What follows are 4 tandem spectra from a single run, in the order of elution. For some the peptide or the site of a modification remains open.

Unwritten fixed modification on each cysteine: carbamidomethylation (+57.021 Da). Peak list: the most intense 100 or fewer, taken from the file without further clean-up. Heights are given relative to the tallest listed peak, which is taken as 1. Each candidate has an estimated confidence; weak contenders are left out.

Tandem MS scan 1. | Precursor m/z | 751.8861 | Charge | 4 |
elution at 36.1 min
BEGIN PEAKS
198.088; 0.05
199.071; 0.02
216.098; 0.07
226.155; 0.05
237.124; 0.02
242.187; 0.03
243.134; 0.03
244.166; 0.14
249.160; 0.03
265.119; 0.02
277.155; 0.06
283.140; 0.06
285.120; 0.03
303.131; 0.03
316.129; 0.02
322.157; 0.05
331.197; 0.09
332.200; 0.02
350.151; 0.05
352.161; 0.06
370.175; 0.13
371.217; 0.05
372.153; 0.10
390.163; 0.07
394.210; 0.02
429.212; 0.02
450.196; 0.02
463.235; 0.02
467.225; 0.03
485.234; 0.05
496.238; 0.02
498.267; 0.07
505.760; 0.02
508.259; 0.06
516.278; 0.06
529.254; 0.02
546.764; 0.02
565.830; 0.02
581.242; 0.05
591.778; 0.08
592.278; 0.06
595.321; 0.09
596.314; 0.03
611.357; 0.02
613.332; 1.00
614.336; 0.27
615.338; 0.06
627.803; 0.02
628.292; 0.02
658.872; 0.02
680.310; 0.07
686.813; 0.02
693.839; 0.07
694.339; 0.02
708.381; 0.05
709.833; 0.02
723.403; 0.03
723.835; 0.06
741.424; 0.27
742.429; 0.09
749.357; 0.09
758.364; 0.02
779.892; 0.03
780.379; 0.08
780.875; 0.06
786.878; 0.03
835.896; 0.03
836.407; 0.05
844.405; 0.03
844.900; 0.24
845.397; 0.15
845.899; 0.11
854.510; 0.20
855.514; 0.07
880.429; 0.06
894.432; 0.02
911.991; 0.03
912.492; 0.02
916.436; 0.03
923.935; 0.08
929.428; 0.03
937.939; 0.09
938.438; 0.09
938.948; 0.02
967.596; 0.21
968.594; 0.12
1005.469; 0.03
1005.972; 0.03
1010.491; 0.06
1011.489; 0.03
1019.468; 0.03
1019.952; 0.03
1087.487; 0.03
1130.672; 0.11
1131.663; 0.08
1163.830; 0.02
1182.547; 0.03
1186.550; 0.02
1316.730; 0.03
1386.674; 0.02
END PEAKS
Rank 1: unknown

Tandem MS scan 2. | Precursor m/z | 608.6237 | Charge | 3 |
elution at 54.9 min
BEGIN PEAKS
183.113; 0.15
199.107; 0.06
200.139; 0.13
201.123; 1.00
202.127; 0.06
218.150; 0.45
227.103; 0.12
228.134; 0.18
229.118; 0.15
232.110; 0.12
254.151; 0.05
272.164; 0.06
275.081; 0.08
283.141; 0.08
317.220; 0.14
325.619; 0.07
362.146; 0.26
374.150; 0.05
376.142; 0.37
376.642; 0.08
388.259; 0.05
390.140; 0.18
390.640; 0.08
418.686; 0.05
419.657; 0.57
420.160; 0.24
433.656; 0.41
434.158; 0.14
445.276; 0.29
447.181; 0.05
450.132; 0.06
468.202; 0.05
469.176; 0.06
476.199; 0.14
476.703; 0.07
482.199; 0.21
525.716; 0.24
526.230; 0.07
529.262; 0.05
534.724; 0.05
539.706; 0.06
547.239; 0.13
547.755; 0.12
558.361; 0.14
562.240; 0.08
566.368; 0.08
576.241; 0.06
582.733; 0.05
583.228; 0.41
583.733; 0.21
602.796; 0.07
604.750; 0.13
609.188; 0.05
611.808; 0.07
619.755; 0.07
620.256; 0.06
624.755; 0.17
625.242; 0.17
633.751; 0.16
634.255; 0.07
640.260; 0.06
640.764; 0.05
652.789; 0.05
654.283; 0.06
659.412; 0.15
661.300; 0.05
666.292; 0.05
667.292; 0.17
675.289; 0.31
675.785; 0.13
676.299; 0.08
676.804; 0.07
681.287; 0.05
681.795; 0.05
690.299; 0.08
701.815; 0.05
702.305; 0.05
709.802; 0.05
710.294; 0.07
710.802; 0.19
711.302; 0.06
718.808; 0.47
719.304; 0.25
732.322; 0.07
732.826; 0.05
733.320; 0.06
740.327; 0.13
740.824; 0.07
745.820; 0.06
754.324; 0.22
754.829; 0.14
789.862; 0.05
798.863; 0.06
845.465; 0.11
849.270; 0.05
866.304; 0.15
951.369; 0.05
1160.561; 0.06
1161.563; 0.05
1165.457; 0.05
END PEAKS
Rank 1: DLNCVPEIADTLGAVAK and a calcium ion in place of two protons (+37.947 Da), position not fixed by the fragments
Reliability: 90%
Peak annotations: 200.139 y2-H2O | 201.123 a2 | 202.127 a2 isotope | 218.150 y2 | 228.134 internal GAV | 229.118 b2 | 317.220 y3 | 374.150 internal NCV | 388.259 y4 | 445.276 y5 | 558.361 y6 | 602.796 y12-H2O++ | 611.808 y12++ | 659.412 y7 | 789.862 y15-NH3++ | 845.465 y9 | 849.270 b7-NH3 | 866.304 b7 | 1165.457 b10

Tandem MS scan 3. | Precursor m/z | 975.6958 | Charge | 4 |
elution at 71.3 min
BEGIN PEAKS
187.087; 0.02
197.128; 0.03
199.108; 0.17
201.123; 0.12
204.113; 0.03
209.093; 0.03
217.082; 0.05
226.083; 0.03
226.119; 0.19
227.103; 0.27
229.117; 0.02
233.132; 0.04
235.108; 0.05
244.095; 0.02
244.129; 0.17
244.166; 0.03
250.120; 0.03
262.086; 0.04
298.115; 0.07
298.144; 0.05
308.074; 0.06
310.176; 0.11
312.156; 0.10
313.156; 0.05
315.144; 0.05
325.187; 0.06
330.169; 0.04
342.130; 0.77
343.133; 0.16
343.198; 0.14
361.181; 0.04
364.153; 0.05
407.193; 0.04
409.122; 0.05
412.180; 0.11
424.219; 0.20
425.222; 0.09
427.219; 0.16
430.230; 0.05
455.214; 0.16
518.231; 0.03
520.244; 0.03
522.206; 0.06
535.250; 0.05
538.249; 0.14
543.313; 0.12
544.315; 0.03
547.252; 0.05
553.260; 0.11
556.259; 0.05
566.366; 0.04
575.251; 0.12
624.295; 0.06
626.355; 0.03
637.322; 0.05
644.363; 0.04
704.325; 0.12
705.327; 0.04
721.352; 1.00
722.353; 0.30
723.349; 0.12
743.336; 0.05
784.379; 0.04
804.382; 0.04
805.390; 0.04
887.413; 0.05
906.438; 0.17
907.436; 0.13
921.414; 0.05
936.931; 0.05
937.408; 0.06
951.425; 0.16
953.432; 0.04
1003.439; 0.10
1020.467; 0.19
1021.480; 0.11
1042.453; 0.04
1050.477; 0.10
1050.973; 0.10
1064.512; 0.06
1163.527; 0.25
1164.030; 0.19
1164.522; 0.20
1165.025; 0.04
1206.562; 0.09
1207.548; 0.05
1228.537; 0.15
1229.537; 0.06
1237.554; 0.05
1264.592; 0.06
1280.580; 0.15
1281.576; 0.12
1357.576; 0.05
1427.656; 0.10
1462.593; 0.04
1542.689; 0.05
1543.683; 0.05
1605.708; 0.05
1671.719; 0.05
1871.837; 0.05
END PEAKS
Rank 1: DKVSLTCM(+15.99)ITDFFPEDITVEWQWNGQPAENYK with a sodium ion in place of a proton (+21.982 Da) (unlocalised)
Reliability: 90%
Peak annotations: 201.123 internal SL | 217.082 internal TD | 226.083 internal EN-H2O | 226.119 b2-H2O | 227.103 b2-NH3 | 229.117 internal DI | 244.095 internal EN | 244.129 b2 | 262.086 internal TC | 308.074 internal CM(+15.99) | 310.176 y2 | 312.156 internal ITD-H2O | 315.144 internal WQ | 325.187 b3-H2O | 330.169 internal ITD | 342.130 internal PED | 343.133 internal PED isotope | 343.198 b3 | 361.181 y6++ | 364.153 internal TDF | 407.193 y3-NH3 | 409.122 internal TCM(+15.99) | 412.180 internal PAEN | 424.219 y3 | 425.222 y3 isotope | 430.230 b4 | 455.214 internal PEDI | 522.206 internal LTCM(+15.99) | 535.250 y4-H2O | 543.313 b5 | 544.315 b5 isotope | 553.260 y4 | 556.259 internal PEDIT | 624.295 y5 | 626.355 b6-H2O | 644.363 b6 | 704.325 y6-NH3 | 705.327 y6-NH3 isotope | 721.352 y6 | 722.353 y6 isotope | 906.438 y8 | 907.436 y8 isotope | 951.425 b8 | 1003.439 y9-NH3 | 1020.467 y9 | 1021.480 y9 isotope | 1050.477 y17++ | 1050.973 y17++ isotope | 1064.512 b9 | 1163.527 y19++ | 1164.030 y19++ isotope | 1164.522 y19++ 2nd isotope | 1165.025 y19++ 3rd isotope | 1206.562 y10 | 1228.537 y20-NH3++ | 1280.580 b11 | 1281.576 b11 isotope | 1427.656 b12 | 1671.719 y13 | 1871.837 y15

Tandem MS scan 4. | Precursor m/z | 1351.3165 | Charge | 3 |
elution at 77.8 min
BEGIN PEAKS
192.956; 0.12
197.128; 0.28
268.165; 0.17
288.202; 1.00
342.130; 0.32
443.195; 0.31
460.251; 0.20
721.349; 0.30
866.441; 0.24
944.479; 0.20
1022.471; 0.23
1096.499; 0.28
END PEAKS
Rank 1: APVMDTWFYITYEKDPVLYMYTLLDDYKDGDLR at M+2
Reliability: 60%
Could also be: anything else (prob. 40%)
Peak annotations: 197.128 internal PV | 268.165 b3 | 288.202 y2 | 443.195 internal PVMD | 460.251 y4 | 866.441 y7 | 1096.499 y9

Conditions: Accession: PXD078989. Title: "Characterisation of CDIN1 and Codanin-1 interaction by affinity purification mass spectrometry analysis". Taxon: Homo sapiens. The study asks which proteins interact with endogenous CDIN1, a protein mutated in congenital dyserythropoietic anaemia type I, in an erythroid cell line. It also characterises the CDIN1–Codanin-1 complex as an RNA nuclease. Affinity purification mass spectrometry used HUDEP-2 cells with endogenously 3xFLAG-tagged CDIN1, compared against untagged wild-type cells. FLAG-M2 magnetic bead immunoprecipitation; on-bead urea denaturation, TCEP reduction, chloroacetamide alkylation, LysC/trypsin digestion, C18 stage tip cleanup (SP3 for detergent-containing samples); LC-MS/MS on Q Exactive. Sample details: strain: HUDEP-2. The proteins underwent trypsin digestion. The instrument was Q Exactive, and the fragmentation method was HCD.